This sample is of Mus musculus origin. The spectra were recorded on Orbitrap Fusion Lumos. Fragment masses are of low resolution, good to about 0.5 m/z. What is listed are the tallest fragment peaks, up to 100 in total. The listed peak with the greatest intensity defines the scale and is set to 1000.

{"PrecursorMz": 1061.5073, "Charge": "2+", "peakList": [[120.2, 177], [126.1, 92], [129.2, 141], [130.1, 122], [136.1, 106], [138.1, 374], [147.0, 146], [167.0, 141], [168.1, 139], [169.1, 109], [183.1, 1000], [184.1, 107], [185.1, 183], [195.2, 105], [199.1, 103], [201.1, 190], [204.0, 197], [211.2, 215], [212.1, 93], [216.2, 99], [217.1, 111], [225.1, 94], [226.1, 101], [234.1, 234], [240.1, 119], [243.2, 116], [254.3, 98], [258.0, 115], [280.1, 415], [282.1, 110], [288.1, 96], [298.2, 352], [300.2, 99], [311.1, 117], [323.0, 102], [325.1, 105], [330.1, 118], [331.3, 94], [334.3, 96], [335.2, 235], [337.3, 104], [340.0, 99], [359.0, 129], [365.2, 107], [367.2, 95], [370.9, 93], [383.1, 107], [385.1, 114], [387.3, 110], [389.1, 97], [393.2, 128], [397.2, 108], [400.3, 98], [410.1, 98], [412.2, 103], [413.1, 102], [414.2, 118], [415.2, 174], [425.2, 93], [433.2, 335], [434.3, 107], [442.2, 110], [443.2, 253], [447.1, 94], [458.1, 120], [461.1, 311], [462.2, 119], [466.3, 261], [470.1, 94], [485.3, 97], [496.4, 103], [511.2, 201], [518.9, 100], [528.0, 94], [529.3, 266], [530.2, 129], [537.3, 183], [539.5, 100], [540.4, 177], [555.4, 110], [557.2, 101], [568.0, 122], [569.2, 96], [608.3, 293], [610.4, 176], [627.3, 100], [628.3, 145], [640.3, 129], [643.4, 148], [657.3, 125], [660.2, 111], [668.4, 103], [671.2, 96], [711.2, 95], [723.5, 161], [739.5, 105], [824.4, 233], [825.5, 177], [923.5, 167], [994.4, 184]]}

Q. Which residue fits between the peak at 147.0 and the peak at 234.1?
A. The step is 87.1; serine (S) has residue mass 87.0 and matches it.

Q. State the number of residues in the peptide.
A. 20 residues long.

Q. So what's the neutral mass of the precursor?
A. 2121.000 Da, the result of (m/z minus 1.00728) times 2.

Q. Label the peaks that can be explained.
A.
  129.2 y1-H2O+
  147.0 y1+
  199.1 a2+
  216.2 y2-H2O+
  217.1 y2-NH3+
  234.1 y2+
  335.2 y3+
  433.2 a4+
  443.2 b4-H2O+
  461.1 b4+
  462.2 b4+ 13C
  466.3 y4+
  537.3 y5+
  608.3 y6+
  643.4 a6+
  723.5 y7+
  824.4 y8+
  923.5 y9+

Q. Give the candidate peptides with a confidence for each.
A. [Ammonia-loss]-QDSFPISLEQAVTDAAMTSK (confidence 99%)

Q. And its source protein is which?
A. Microtubule-associated protein 2 (Map2, P20357), residues 494 to 513.

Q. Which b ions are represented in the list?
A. b4.